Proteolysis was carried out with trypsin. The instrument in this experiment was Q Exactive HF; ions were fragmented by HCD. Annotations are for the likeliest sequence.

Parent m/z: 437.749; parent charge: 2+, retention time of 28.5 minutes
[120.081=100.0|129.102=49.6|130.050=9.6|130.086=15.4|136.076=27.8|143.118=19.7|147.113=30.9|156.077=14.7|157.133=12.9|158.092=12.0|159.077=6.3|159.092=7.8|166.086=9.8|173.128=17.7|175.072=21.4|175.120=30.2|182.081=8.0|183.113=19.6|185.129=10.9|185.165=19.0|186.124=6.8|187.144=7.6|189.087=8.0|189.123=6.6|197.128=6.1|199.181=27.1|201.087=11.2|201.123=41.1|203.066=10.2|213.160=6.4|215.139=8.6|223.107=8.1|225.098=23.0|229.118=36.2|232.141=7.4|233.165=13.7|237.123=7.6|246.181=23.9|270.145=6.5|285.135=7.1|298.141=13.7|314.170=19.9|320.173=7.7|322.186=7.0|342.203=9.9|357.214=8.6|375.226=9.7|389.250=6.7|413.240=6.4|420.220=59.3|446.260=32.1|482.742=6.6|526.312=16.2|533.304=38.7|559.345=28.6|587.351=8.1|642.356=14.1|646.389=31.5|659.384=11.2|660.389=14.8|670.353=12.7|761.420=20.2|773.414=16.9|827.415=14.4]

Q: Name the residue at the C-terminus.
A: Residue: arginine (R).

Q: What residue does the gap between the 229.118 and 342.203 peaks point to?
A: Spacing 113.085 -> leucine or isoleucine (L/I), residue mass 113.084.

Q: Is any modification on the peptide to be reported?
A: No, nothing to report.

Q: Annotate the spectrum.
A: 175.120 y1; 232.141 y2; 420.220 y4; 533.304 y5; 646.389 y6; 761.420 y7; 229.118 b2; 342.203 b3; 158.092 y1-NH3; 201.123 a2

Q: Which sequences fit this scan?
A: LDLITSGR, 0.90

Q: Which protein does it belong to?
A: Peroxisomal bifunctional enzyme (Ehhadh, Q9DBM2), residues 147 to 154; number of other genes with the same peptide: 1.

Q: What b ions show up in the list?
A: b2 and b3.

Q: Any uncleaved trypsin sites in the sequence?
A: None present.